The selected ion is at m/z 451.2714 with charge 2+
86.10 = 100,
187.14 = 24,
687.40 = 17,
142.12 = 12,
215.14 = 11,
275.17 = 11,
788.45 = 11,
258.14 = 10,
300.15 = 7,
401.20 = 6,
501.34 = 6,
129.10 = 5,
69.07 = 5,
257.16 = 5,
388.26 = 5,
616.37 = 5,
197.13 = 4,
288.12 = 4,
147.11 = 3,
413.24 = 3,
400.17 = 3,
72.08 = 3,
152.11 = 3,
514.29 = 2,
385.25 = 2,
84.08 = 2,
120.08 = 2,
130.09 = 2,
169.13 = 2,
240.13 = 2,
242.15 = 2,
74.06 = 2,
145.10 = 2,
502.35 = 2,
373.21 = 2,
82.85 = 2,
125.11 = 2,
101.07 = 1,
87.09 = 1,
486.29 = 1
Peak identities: 147.11 -> y1 +K; 275.17 -> y2 +Q; 388.26 -> y3 +I; 501.34 -> y4 +L; 616.37 -> y5 +D; 687.40 -> y6 +A; 788.45 -> y7 +T; 215.14 -> b2 +IT; 401.20 -> b4 +AD; 514.29 -> b5 +L; 129.10 -> y1-H2O; 130.09 -> y1-NH3; 257.16 -> y2-H2O; 258.14 -> y2-NH3; 197.13 -> b2-H2O; 187.14 -> a2; 373.21 -> a4; 486.29 -> a5; 242.15 -> internal IQ; 288.12 -> internal TAD; 300.15 -> internal ADL; 413.24 -> internal ADLI; 74.06 -> T immonium; 84.08 -> K-NH3 immonium; 86.10 -> L/I immonium; 101.07 -> Q immonium
Candidate sequences:
  ITADLIQK: 99%
Mods: none; Chemical formula: C40H72N10O13; Theoretical neutral mass: 900.5280 Da; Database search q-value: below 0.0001; Source protein: 2-oxoglutarate dehydrogenase E1 component (sucA, A0ABM5LXN8); Species: Bacillus atrophaeus; Observed mass: 900.528 Da; Order not shown by the fragments: none

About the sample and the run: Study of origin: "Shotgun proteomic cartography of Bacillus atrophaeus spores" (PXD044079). Organism of origin: Bacillus atrophaeus ATCC 9372. Recorded for this sample: strain: ATCC 9372; material: spores; extract: SDS-PAGE single band, trypsin digest. Protein digestion was performed with trypsin. Source instrument: Q Exactive HF.